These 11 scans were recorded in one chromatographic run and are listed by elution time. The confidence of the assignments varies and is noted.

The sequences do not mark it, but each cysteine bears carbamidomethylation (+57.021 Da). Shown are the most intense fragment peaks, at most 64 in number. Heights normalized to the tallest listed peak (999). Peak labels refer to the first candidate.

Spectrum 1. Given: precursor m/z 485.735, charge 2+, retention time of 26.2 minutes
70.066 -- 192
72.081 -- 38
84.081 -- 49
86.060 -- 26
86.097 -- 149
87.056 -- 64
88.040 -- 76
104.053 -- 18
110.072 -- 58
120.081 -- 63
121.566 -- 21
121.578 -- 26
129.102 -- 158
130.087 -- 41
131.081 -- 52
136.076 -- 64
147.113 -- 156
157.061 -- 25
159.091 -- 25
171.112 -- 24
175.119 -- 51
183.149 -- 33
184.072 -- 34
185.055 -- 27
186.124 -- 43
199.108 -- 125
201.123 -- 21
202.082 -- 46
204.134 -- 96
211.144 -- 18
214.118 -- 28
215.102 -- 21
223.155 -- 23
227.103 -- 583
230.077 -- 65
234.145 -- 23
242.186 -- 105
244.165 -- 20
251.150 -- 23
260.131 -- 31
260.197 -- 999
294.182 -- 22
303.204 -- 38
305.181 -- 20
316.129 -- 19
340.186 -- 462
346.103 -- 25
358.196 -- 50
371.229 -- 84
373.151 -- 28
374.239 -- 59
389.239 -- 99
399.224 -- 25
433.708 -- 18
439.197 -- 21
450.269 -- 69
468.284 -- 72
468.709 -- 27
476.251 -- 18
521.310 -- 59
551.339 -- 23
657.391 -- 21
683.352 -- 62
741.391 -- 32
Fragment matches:
- y1, 147.113
- y2, 204.134
- y3, 303.204
- y4, 374.239
- y5, 521.310
- y7, 741.391
- b2, 230.077
- y1-H2O, 129.102
- y1-NH3, 130.087
- y2-H2O, 186.124
- a1, 87.056
- a2, 202.082
- imm. V, 72.081
- imm. K-NH3, 84.081
- imm. F, 120.081
- imm. Y, 136.076
Hits: {"NN(+0.98)GYFAVGK": "medium, 80%", "N(+0.98)NGYFAVGK": "very low, 10%"}
Localization is not certain.
Measured neutral mass: 969.455 Da

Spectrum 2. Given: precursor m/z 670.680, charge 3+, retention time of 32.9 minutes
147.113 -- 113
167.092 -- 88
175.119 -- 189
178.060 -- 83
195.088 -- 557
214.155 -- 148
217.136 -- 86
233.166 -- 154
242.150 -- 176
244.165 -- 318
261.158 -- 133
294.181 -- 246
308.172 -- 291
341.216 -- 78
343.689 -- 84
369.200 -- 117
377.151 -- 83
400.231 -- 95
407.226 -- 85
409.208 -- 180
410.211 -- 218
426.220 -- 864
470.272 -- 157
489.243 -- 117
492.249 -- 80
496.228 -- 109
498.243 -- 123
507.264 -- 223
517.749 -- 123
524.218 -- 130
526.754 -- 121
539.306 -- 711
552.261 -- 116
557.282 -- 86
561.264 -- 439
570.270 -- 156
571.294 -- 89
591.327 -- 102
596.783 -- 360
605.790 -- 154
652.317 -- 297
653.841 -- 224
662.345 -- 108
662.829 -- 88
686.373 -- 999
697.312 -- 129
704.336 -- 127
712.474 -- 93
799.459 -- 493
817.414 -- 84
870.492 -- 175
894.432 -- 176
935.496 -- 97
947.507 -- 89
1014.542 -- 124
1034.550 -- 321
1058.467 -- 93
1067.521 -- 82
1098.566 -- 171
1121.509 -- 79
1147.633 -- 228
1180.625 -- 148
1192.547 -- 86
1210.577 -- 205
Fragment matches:
- y1, 175.119
- y3, 369.200
- y4, 426.220
- y5, 539.306
- y6, 686.373
- y6++, 343.689
- y7, 799.459
- y7++, 400.231
- y8, 870.492
- y10, 1014.542
- b5, 492.249
- b6, 591.327
- b9, 894.432
- b10++, 498.243
- b11++, 526.754
- b12++, 570.270
- b13, 1210.577
- b13++, 605.790
- y11-NH3, 1098.566
- b10-H2O++, 489.243
- b11-H2O++, 517.749
- b12-H2O, 1121.509
- b12-H2O++, 561.264
- b13-H2O, 1192.547
- b13-H2O++, 596.783
- internal GH-CO, 167.092
- internal GH, 195.088
- internal LF-CO, 233.166
- internal LF, 261.158
Hits: {"IGPHSVSTDTGSALFLGGHR with an M+1 precursor": "high, 99%"}
Monoisotopic mass: 2008.0126 Da | Measured neutral mass: 2009.018 Da (M+1 peak)

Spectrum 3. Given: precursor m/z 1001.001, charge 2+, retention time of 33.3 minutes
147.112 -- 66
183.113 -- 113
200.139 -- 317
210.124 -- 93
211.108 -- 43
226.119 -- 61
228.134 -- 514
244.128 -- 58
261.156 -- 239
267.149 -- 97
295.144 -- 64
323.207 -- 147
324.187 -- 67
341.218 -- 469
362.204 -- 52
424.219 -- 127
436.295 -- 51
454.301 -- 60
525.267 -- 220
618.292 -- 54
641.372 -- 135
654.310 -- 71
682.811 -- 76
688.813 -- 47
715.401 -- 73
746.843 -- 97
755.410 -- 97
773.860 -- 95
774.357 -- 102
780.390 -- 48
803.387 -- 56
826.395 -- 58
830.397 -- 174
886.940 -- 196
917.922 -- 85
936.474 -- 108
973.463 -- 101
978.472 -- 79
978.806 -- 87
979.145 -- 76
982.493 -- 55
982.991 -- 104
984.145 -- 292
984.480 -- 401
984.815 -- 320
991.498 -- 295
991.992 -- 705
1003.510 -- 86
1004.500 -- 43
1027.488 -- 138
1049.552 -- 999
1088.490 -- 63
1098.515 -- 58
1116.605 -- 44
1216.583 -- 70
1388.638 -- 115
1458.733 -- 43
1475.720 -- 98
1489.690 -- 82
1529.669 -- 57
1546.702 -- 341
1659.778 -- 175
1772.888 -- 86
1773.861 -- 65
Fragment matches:
- y1, 147.112
- y2, 261.156
- y3, 424.219
- y4, 525.267
- y5, 654.310
- y7, 826.395
- y8, 973.463
- y9, 1088.490
- y10, 1216.583
- y12, 1388.638
- y13, 1489.690
- y14, 1546.702
- y14++, 773.860
- y15, 1659.778
- y15++, 830.397
- y16++, 886.940
- y17++, 936.474
- b2, 228.134
- b3, 341.218
- b4, 454.301
- y2-NH3, 244.128
- y14-NH3, 1529.669
- b2-H2O, 210.124
- b2-NH3, 211.108
- b3-H2O, 323.207
- b4-H2O, 436.295
- b15-NH3++, 780.390
- a2, 200.139
- precursor-H2O++, 991.498
- precursor-NH3++, 991.992
- y14++ iso1, 774.357
Hits: {"QVIIGTGDKDFATETYNK with an M+1 precursor": "high, 99%"}
Monoisotopic mass: 1998.9898 Da | Measured neutral mass: 1999.987 Da (M+1 peak)

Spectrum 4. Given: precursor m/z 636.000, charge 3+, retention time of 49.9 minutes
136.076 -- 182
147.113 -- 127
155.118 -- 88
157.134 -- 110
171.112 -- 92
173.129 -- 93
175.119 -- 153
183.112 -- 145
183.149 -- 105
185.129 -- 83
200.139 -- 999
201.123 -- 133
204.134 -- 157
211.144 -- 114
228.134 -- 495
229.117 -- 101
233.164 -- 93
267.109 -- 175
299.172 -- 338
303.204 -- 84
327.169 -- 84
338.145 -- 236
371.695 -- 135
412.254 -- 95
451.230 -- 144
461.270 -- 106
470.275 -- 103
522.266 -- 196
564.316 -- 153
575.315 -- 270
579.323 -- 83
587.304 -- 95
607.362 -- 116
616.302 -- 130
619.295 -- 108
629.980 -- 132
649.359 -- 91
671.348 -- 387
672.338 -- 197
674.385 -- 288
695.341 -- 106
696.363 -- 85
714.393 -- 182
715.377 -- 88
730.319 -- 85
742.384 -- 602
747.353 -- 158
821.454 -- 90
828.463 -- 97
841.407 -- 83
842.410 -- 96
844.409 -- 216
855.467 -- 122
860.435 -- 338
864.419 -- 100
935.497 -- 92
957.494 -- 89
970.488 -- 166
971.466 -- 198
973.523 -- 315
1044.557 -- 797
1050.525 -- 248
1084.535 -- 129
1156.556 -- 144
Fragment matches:
- y1, 147.113
- y2, 204.134
- y3, 303.204
- y5, 461.270
- y6, 575.315
- y7, 674.385
- y8, 821.454
- y9, 935.497
- y10, 1050.525
- b4, 470.275
- b6, 671.348
- b7, 742.384
- b7++, 371.695
- b8, 855.467
- b9, 970.488
- b10, 1084.535
- b11++, 616.302
- b6-H2O++, 327.169
- a7, 714.393
- precursor-NH3+++, 629.980
- internal NAI, 299.172
Hits: {"RAEISNAIDNFVNGTVGK with an M+1 precursor": "high, 99%"}
Monoisotopic mass: 1903.9752 Da | Measured neutral mass: 1904.978 Da (M+1 peak)

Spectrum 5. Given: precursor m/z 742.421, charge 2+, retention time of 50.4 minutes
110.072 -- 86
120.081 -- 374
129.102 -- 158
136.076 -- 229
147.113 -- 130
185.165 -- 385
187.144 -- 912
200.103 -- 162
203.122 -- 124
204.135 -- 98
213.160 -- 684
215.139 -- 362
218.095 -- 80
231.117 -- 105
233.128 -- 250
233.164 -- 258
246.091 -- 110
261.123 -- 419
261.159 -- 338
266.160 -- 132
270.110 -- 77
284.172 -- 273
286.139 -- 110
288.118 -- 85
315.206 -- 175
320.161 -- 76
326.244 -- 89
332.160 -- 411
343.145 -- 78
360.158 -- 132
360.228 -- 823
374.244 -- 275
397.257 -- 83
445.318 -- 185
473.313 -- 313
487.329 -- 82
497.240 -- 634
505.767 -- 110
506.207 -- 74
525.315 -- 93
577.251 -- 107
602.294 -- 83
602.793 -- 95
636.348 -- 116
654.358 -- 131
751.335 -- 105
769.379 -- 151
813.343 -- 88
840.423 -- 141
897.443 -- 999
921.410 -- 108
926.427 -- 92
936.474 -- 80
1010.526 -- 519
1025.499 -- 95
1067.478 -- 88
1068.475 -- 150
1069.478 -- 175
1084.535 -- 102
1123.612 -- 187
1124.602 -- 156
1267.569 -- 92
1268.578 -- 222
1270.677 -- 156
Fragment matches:
- y1, 147.113
- y2, 284.172
- y3, 397.257
- y5, 525.315
- y6, 654.358
- y7, 769.379
- y8, 840.423
- y9, 897.443
- y10, 1010.526
- y10++, 505.767
- y11, 1123.612
- y12, 1270.677
- b2, 213.160
- b3, 360.228
- b4, 473.313
- y1-H2O, 129.102
- y2-H2O, 266.160
- y6-H2O, 636.348
- a2, 185.165
- a4, 445.318
- internal LF-CO, 233.164
- internal LF, 261.159
- internal LFL, 374.244
- internal LFLL, 487.329
- imm. H, 110.072
- imm. F, 120.081
Hits: {"VLFLLGADEGAIHK with an M+1 precursor": "high, 99%"}
Monoisotopic mass: 1481.8242 Da | Measured neutral mass: 1482.827 Da (M+1 peak)

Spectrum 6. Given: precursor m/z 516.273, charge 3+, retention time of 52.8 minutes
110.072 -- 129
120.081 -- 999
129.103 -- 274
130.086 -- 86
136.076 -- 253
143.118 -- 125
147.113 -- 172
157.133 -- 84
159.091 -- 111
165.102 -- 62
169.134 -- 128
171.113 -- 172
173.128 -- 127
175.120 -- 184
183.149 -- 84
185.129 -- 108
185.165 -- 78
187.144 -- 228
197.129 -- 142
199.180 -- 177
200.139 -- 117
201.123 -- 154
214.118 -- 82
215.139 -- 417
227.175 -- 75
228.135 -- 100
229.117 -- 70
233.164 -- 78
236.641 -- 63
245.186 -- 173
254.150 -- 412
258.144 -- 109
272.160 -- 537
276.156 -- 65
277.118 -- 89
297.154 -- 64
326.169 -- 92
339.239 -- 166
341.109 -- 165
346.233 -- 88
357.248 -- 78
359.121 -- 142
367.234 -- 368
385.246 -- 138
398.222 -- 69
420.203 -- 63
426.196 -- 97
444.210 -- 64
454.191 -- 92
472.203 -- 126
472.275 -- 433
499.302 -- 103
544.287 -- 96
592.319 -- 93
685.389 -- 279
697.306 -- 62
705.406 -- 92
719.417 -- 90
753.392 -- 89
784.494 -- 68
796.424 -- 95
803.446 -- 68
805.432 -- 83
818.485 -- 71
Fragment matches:
- y1, 147.113
- y2, 276.156
- y4, 472.275
- y4++, 236.641
- y7, 685.389
- b3, 359.121
- b4, 472.203
- y1-H2O, 129.103
- y1-NH3, 130.086
- y2-H2O, 258.144
- y8-NH3, 796.424
- y8-H2O++, 398.222
- b3-H2O, 341.109
- b4-H2O, 454.191
- a4, 444.210
- internal GGV, 214.118
- internal GVP, 254.150
- internal PVE, 326.169
- imm. F, 120.081
Hits: {"EDNLLFQGGVPVEK with an M+2 precursor": "fairly high, 90%"}
Monoisotopic mass: 1543.7882 Da | Measured neutral mass: 1545.797 Da (M+2 peak)

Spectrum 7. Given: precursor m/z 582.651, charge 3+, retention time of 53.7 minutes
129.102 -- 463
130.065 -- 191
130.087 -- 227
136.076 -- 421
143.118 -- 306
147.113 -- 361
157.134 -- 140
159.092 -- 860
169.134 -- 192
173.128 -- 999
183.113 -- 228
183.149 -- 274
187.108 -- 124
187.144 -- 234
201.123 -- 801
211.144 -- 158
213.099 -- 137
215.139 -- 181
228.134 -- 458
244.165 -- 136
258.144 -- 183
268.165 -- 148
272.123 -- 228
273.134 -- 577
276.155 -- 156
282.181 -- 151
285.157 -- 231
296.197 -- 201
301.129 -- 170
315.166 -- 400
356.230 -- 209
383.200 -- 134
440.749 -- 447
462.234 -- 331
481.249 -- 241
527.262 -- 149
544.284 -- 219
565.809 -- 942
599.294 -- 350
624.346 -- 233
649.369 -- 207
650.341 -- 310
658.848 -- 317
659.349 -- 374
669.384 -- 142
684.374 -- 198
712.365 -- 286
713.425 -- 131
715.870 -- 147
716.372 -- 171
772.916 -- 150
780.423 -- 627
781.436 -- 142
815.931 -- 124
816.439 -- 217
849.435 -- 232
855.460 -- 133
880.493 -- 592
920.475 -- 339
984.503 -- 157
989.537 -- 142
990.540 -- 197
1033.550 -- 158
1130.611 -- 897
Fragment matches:
- y1, 147.113
- y2, 276.155
- y3, 462.234
- y4, 599.294
- y6, 849.435
- y7, 920.475
- y8, 1033.550
- y9, 1130.611
- y9++, 565.809
- y10++, 658.848
- y11++, 715.870
- y13++, 815.931
- y13+++, 544.284
- b2, 201.123
- y1-H2O, 129.102
- y1-NH3, 130.087
- y2-H2O, 258.144
- y10-NH3++, 650.341
- b2-H2O, 183.113
- b3-H2O, 296.197
- a2, 173.128
- internal PI-CO, 183.149
- internal PI, 211.144
- internal LN, 228.134
- internal NW-CO, 273.134
- internal PIA, 282.181
- internal NW, 301.129
- internal SLN, 315.166
- internal PIAHLH, 669.384
- imm. W, 159.092
- y10++ iso1, 659.349
- y11++ iso1, 716.372
- y13++ iso1, 816.439
Hits: {"LSLNWPIAHLHWEK with an M+2 precursor": "high, 99%"}
Monoisotopic mass: 1742.9257 Da | Measured neutral mass: 1744.931 Da (M+2 peak)

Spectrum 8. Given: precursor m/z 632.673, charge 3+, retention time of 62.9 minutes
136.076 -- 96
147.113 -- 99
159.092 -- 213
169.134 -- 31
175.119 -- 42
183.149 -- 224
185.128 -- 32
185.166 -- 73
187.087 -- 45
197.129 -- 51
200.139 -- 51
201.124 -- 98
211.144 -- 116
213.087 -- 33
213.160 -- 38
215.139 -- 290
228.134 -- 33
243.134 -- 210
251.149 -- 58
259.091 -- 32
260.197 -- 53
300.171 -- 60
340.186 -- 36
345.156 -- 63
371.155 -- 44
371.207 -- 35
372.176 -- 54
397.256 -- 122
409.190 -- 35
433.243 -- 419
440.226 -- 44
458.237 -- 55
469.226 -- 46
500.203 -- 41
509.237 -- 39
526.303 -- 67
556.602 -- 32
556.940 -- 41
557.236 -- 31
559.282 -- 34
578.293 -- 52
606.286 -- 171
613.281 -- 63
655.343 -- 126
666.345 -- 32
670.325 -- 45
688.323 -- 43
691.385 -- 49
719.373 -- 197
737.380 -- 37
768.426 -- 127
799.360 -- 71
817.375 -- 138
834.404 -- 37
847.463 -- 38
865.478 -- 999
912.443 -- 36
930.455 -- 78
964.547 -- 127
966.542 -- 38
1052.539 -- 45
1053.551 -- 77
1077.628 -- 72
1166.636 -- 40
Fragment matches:
- y1, 147.113
- y2, 260.197
- y3, 397.256
- y4, 526.303
- y5, 655.343
- y6, 768.426
- y7, 865.478
- y7++, 433.243
- y8, 964.547
- y9, 1077.628
- b2, 243.134
- b3, 372.176
- b7, 817.375
- b8, 930.455
- y7-H2O, 847.463
- b6-H2O, 613.281
- b7-H2O, 799.360
- b8-H2O, 912.443
- a2, 215.139
- internal VP-CO, 169.134
- internal PL-CO, 183.149
- internal LV-CO, 185.166
- internal VP, 197.129
- internal PL, 211.144
- internal LV, 213.160
- internal HL, 251.149
- internal EE, 259.091
- internal WL, 300.171
- internal PLE, 340.186
- internal SAW, 345.156
- internal AWL, 371.207
- internal SAWL, 458.237
- internal PLEE, 469.226
- internal LEEH, 509.237
- internal PLEEH, 606.286
- internal PLEEHL, 719.373
- imm. W, 159.092
Hits: {"LEETSAWLVPLEEHLK with an M+2 precursor": "high, 99%"}
Monoisotopic mass: 1892.9884 Da | Measured neutral mass: 1894.997 Da (M+2 peak)

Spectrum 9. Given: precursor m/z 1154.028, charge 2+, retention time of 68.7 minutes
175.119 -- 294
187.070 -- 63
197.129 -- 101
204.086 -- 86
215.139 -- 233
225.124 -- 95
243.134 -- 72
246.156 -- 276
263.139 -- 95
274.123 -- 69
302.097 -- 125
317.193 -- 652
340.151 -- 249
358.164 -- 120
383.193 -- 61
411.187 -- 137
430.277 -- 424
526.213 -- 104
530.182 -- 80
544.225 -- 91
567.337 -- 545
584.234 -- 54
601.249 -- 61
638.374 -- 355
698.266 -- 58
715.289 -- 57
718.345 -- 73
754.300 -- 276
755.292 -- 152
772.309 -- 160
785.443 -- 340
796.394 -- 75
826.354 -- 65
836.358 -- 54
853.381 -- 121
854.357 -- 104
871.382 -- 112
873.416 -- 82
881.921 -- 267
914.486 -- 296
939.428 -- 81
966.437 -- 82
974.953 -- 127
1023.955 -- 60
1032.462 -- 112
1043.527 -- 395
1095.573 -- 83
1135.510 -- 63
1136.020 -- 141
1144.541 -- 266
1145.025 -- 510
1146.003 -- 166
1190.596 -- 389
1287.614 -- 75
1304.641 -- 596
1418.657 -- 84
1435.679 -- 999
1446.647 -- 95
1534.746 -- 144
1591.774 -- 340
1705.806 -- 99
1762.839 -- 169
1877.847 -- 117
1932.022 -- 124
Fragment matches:
- y1, 175.119
- y2, 246.156
- y3, 317.193
- y4, 430.277
- y5, 567.337
- y6, 638.374
- y7, 785.443
- y8, 914.486
- y9, 1043.527
- y10, 1190.596
- y11, 1304.641
- y12, 1435.679
- y12++, 718.345
- y13, 1534.746
- y14, 1591.774
- y14++, 796.394
- y15, 1705.806
- y16, 1762.839
- y16++, 881.921
- y17, 1877.847
- y17++, 939.428
- y18++, 974.953
- y19++, 1032.462
- b2, 243.134
- b3, 358.164
- b5, 544.225
- b6, 601.249
- b7, 715.289
- b8, 772.309
- b9, 871.382
- y11-NH3, 1287.614
- y12-NH3, 1418.657
- y16-NH3++, 873.416
- y18-NH3++, 966.437
- y19-NH3++, 1023.955
- b2-H2O, 225.124
- b3-H2O, 340.151
- b4-H2O, 411.187
- b5-H2O, 526.213
- b7-NH3, 698.266
- b8-H2O, 754.300
- b8-NH3, 755.292
- b9-NH3, 854.357
- a2, 215.139
- precursor-NH3++, 1145.025
- internal DA, 187.070
- internal DAD, 302.097
Hits: {"EIDADGNGVMNFEEFAHLAAR with an M+1 precursor": "high, 99%"}
Monoisotopic mass: 2305.0433 Da | Measured neutral mass: 2306.041 Da (M+1 peak)

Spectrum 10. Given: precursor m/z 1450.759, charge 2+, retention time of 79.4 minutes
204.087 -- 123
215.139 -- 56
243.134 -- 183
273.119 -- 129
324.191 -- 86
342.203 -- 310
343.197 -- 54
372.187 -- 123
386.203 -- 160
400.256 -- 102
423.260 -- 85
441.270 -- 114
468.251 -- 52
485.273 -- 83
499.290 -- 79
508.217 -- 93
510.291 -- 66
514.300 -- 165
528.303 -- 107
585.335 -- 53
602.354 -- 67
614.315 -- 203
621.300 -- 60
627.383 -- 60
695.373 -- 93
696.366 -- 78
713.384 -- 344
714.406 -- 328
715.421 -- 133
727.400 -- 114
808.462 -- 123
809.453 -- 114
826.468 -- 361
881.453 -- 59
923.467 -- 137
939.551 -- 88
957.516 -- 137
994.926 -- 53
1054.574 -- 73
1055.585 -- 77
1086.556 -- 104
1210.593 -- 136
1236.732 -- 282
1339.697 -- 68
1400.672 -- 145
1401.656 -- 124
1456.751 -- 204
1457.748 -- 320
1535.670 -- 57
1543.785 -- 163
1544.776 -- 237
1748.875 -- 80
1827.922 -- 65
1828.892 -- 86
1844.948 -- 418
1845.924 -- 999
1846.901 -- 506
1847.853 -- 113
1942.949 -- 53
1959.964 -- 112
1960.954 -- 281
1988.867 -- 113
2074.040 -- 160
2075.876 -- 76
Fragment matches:
- y4, 400.256
- y5, 514.300
- y6, 627.383
- y9, 957.516
- y10, 1086.556
- y14, 1456.751
- y15, 1543.785
- y19, 1959.964
- b2, 243.134
- b3, 342.203
- b4, 441.270
- b5, 528.303
- b7, 713.384
- b8, 826.468
- b9, 939.551
- b10, 1054.574
- b3-H2O, 324.191
- b4-H2O, 423.260
- b5-H2O, 510.291
- b7-H2O, 695.373
- b8-H2O, 808.462
- a2, 215.139
- internal SGQ, 273.119
- internal VVSG, 343.197
- internal VSGQ, 372.187
- internal SGQI, 386.203
- b10 iso1, 1055.585
- y14 iso1, 1457.748
- y15 iso1, 1544.776
- y19 iso1, 1960.954
Hits: {"ELVVSGQIIDPGFSPSSVEGWSINGPVK with an M+2 precursor": "high, 99%"}
Monoisotopic mass: 2897.4811 Da | Measured neutral mass: 2899.503 Da (M+2 peak)

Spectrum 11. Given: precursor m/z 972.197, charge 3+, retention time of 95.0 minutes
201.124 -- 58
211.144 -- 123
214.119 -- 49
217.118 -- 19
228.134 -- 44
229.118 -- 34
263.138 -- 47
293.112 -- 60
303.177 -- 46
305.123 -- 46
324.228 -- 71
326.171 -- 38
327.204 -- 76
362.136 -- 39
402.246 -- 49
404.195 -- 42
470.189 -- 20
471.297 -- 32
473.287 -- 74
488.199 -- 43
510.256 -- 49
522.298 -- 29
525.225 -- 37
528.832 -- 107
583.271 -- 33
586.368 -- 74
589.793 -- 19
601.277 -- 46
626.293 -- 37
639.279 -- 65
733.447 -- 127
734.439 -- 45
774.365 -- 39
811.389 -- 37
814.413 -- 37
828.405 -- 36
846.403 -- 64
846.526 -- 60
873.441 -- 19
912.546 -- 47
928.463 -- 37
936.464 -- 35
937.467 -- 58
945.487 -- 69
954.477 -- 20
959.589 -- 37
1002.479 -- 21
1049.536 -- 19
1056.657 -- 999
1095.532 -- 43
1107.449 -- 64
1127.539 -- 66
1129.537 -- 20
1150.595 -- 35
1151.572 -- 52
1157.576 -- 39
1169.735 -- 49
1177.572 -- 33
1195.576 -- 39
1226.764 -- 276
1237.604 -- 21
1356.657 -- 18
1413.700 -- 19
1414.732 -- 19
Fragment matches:
- y3, 303.177
- y4, 402.246
- y5, 473.287
- y6, 586.368
- y7, 733.447
- y8, 846.526
- y9, 959.589
- y10, 1056.657
- y10++, 528.832
- y11, 1169.735
- y12, 1226.764
- b9, 945.487
- b11, 1195.576
- b5-H2O, 488.199
- b6-H2O, 601.277
- b8-H2O, 828.405
- b9-NH3, 928.463
- b11-H2O, 1177.572
- internal SL, 201.124
- internal IP, 211.144
- internal IN, 228.134
- internal YE, 293.112
- internal IPL, 324.228
- internal NIV, 327.204
- internal PLIF, 471.297
Hits: {"TTDSTINIVSYYESLGIPLIFIAVAGR with an M+1 precursor": "fairly high, 90%"}
Monoisotopic mass: 2912.5535 Da | Measured neutral mass: 2913.569 Da (M+1 peak)

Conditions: The sample was obtained from Psylliodes chrysocephalus. Conditions of this sample: material: whole body, adult females (pool of 4). Proteolysis was carried out with trypsin. Data were collected with HCD fragmentation on Q Exactive.